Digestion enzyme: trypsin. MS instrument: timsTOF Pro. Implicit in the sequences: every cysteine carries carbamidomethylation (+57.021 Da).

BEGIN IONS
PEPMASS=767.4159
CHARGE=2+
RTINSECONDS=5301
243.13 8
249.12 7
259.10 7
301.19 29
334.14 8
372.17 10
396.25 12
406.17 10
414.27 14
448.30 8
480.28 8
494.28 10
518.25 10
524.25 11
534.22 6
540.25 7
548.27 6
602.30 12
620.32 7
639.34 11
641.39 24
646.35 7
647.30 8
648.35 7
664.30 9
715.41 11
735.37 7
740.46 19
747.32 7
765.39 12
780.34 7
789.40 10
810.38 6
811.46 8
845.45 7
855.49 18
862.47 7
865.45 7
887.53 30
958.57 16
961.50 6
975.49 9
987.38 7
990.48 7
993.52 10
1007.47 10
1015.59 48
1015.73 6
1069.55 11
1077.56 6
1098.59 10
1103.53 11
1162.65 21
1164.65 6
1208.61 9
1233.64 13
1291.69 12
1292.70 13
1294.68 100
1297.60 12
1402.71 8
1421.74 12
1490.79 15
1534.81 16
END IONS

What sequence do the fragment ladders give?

Since the precursor at m/z 767.4159 has charge 2+, its neutral mass is 1532.817 Da.

y series read C-terminus first; origin at water plus a proton (19.018):
y 301.19: +282.17 = a stretch of undetermined residues
y 414.27: +113.08 = L/I
y 641.39: +227.12 = a gap that could be A + R, or L/I + N, or Q + V
y 740.46: +99.07 = V
y 887.53: +147.07 = F
y 958.57: +71.04 = A
y 1015.59: +57.02 = G
y 1162.65: +147.06 = F
y 1291.69: +129.04 = E
Between the last y ion and the whole peptide (MH+): 242.13 = a gap that could be E + L/I, or K + N

Start at 1.007 (a proton) and follow the b series from the N-terminus:
b2 243.13: +242.12 = a gap that could be E + L/I, or K + N
b3 372.17: +129.04 = E
b 647.30: +275.13 = a gap that could be F + Q, or K + M(+15.99)
b 1007.47: +360.17 = a stretch of undetermined residues
b 1233.64: +226.17 = tentatively L/I + L/I
MH+ - H2O - last b ion: 282.17 = a stretch of undetermined residues

Given the precursor mass, the b ion at 1007.47 and the y ion at 641.39 break bonds that are 114.03 apart: N
Given the precursor mass, the b ion at 1007.47 and the y ion at 414.27 break bonds that are 113.09 apart: L/I

The steps fix <gap 242.12>EFGAFVNLL<gap 282.17>, where a mass stands for residues that they leave open. L is written for L/I.

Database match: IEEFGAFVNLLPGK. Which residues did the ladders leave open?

Gap 242.12 -> IE (242.127)
Gap 282.17 -> PGK (282.169)
Its calculated mass is 1532.824 Da, and the precursor gives 1532.817.

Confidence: high, 99%
Identified fragments: 243.13 (b2); 301.19 (y3); 372.17 (b3); 414.27 (y4); 641.39 (y6); 646.35 (y12^2+); 647.30 (b6); 740.46 (y7); 887.53 (y8); 958.57 (y9); 1007.47 (b9); 1015.59 (y10); 1103.53 (b10-NH3); 1162.65 (y11); 1233.64 (b11); 1291.69 (y12); 1292.70 (y12 isotope); 1402.71 (y13-H2O)